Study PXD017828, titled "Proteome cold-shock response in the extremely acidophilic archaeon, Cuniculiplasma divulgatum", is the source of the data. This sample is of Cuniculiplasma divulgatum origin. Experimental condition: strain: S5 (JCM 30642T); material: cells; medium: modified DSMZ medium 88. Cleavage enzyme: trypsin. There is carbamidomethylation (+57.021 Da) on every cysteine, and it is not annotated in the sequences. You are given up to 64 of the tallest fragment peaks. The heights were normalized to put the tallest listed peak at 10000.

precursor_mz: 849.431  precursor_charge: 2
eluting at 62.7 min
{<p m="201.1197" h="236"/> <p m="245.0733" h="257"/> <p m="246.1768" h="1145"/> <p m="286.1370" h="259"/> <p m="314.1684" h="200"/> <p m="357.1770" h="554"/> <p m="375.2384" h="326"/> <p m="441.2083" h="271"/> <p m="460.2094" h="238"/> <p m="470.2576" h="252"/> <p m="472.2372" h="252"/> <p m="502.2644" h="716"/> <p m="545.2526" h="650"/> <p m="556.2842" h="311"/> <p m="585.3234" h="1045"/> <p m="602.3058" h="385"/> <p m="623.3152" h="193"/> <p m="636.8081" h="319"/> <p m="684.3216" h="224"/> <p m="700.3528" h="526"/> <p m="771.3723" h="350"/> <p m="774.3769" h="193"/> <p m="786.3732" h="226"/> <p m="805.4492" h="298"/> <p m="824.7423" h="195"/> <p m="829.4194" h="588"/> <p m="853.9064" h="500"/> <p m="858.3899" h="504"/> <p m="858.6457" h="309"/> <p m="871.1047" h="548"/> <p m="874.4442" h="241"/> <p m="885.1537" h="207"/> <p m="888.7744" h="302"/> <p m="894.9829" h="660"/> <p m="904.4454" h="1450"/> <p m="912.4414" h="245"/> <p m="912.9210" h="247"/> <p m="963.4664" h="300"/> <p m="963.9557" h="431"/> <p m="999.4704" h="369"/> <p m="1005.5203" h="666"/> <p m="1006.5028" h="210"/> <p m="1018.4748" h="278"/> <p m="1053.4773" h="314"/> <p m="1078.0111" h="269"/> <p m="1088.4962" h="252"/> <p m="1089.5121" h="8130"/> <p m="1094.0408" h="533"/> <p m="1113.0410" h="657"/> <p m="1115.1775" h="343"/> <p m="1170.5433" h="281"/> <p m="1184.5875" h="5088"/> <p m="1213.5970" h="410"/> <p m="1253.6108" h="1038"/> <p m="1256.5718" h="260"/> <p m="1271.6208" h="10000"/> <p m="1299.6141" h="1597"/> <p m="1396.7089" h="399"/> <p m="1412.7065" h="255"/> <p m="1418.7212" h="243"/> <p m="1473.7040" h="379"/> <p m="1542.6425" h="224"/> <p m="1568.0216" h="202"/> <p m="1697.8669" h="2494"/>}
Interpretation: not identified
Observed mass: 1696.847 Da